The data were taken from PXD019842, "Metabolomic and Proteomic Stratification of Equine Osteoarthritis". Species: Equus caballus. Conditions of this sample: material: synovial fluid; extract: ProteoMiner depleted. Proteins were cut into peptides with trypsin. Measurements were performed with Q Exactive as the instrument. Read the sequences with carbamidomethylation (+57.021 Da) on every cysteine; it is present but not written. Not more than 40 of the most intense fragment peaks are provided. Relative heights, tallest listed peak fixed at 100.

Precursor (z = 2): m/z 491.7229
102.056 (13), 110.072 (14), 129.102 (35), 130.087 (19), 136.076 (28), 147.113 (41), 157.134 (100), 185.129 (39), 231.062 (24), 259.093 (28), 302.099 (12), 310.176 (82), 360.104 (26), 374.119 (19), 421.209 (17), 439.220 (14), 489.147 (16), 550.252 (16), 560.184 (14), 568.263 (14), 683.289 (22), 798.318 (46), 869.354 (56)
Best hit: LADDEEYK - almost certain, 99%
Modifications: none
Molecular formula: C42H63N9O18
Calculated monoisotopic mass: 981.4291 Da
Precursor mass error: +2.2 ppm
Backbone bonds with an ion: 7 of 7
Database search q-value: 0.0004
Residues the ladder does not order: none
Peaks accounted for:
102.056 immonium E
129.102 y(1)-H2O
130.087 y(1)-NH3
136.076 immonium Y
147.113 y(1)
157.134 a(2)
185.129 b(2)
231.062 DD internal
259.093 EE internal
302.099 ADD internal
310.176 y(2)
360.104 DDE internal
374.119 DEE internal
421.209 y(3)-H2O
439.220 y(3)
489.147 DDEE internal
550.252 y(4)-H2O
568.263 y(4)
683.289 y(5)
798.318 y(6)
869.354 y(7)